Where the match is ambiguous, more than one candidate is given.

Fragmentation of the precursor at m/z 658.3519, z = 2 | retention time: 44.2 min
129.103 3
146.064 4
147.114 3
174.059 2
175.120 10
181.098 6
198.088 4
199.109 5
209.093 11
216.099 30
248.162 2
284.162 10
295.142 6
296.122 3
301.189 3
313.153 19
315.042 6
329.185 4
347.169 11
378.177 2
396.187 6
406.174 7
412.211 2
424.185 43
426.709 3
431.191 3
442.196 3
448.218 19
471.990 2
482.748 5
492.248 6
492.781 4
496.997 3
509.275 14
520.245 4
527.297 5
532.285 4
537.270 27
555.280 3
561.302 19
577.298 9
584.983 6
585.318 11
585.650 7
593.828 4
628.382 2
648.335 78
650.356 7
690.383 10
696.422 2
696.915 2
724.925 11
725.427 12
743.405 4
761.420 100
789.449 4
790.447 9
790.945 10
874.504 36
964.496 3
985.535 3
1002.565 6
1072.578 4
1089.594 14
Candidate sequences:
  EPSQILSLTGDR (confidence 99%)
Mods: none; Intensity explained: 72%; Bond coverage: 10 of 11; Protein match: Nucleoporin Nup43 (NUP43, Q8NFH3); Protein positions: 206-217; Species: Homo sapiens; Measured neutral mass: 1314.689 Da
Peaks accounted for: 761.420 y7; 648.335 y6; 424.185 b4-18; 874.504 y8; 216.099 internal SQ; 537.270 b5-18; 561.302 y5; 448.218 y4; 313.153 internal PSQ; 1089.594 y10; 209.093 b2-18; 585.318 y11-17^2; 347.169 y3; 175.120 y1; 650.356 b6-18; 1002.565 y9; 295.142 internal PSQ-18; 199.109 a2; 329.185 internal SQI; 593.828 y11^2; 492.781 y9-18^2; 198.088 internal SQ-18; 1072.578 y10-17; 743.405 y7-18; 985.535 y9-17; 296.122 b3-18; 442.196 b4; 555.280 b5; 431.191 y4-17

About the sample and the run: Sample organism: Homo sapiens. The fragments were produced by HCD.